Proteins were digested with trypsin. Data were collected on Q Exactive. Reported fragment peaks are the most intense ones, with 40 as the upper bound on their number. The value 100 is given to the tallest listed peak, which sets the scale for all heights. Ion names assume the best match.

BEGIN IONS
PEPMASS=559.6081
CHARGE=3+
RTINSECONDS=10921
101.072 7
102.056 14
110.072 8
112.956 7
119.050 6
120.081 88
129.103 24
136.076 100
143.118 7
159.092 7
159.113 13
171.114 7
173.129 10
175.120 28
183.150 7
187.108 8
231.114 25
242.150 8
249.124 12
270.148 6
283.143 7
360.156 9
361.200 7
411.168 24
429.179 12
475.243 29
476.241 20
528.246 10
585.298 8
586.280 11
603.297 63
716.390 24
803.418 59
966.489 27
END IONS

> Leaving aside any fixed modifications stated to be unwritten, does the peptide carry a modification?
The answer is no.

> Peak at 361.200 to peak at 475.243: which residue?
Here the gap is 114.043, a match for asparagine (N) with its residue mass of 114.043.

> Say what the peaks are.
mz,ion
101.072,imm(Q)
102.056,a1
120.081,imm(F)
136.076,imm(Y)
159.092,imm(W)
159.113,SV-CO internal
175.120,y1
187.108,SV internal
242.150,LQ internal
249.124,a2
360.156,b3-H2O
361.200,y2
475.243,y3
586.280,y4-NH3
603.297,y4
716.390,y5
803.418,y6
966.489,y7

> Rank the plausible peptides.
EFTSVFYSLQNWR
Certainty: 99%

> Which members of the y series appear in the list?
y1, y2, y3, y4, y5, y6 and y7.

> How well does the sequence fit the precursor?
The theoretical m/z is 559.6071, which gives an error of +1.8 ppm.

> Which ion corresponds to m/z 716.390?
The signal at m/z 716.390 corresponds to y5, namely the last 5 residues (LQNWR), charge 1+.